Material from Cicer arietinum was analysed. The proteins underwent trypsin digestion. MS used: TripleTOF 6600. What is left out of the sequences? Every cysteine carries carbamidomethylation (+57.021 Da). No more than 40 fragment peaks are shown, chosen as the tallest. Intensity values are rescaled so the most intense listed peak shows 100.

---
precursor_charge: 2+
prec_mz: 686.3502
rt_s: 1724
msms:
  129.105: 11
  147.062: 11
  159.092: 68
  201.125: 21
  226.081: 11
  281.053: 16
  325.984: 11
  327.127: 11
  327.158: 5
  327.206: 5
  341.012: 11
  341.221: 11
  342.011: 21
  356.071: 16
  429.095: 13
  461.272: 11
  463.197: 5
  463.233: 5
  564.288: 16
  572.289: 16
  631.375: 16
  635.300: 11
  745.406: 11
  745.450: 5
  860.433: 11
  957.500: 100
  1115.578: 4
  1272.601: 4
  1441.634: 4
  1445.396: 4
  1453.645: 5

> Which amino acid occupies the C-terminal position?
That is lysine (K).

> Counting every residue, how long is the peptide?
Residues: 12.

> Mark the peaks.
y4 at 461.272; y6 +AV at 631.375; y7 +N at 745.406; y8 +D at 860.433; y9 +P at 957.500; y10++ +W at 572.289; y11 +E at 1272.601; a2 at 201.125; internal-PDN at 327.127; immonium W at 159.092

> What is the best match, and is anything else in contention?
VEWPDNAVNSLK
Confidence in the match: 99%
Could also be: -

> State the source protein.
Chitinase 2-like (LOC101499824, A0A1S2XFQ3), residues 111 to 122.